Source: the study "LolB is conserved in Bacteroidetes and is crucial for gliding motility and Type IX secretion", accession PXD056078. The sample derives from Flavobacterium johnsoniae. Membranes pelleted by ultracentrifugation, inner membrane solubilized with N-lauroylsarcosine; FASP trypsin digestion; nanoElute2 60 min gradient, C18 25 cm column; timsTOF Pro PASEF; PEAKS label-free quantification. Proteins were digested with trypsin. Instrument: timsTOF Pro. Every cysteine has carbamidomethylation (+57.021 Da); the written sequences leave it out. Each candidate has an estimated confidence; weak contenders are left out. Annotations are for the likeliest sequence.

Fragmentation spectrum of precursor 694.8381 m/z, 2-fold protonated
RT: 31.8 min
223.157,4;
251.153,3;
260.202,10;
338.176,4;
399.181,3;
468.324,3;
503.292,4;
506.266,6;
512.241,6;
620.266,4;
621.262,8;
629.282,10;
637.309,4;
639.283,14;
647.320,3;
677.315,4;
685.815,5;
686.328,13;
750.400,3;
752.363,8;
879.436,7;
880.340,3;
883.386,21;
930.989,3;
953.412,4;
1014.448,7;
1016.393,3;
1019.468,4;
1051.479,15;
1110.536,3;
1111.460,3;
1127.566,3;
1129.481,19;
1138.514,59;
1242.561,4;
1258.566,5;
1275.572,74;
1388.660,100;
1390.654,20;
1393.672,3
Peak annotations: a2+ at 223.157; b2+ at 251.153; y2+ at 260.202; b3+ at 338.176; y4+ at 506.266; y5-NH3+ at 620.266; b6-H2O+ at 621.262; y11-H2O++ at 629.282; y5+ at 637.309; b6+ at 639.283; precursor-H2O++ at 685.815; precursor-NH3++ at 686.328; y6+ at 750.400; b7+ at 752.363; y7+ at 879.436; b8+ at 883.386; b9+ at 1014.448; y9+ at 1051.479; b10-H2O+ at 1111.460; b10+ at 1129.481; y10+ at 1138.514; b11+ at 1242.561; y11-NH3+ at 1258.566; y11+ at 1275.572; precursor+ at 1388.660
Candidate peptides:
- IHSGDEIMMDLK	strong
PTMs: none | Elemental formula: C58H97N15O20S2 | Precursor mass error: +10.1 ppm | Bond coverage: 10 of 11 | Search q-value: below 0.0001 | Neutral mass: 1387.662 Da | Residues whose order the peaks leave open: G4-D5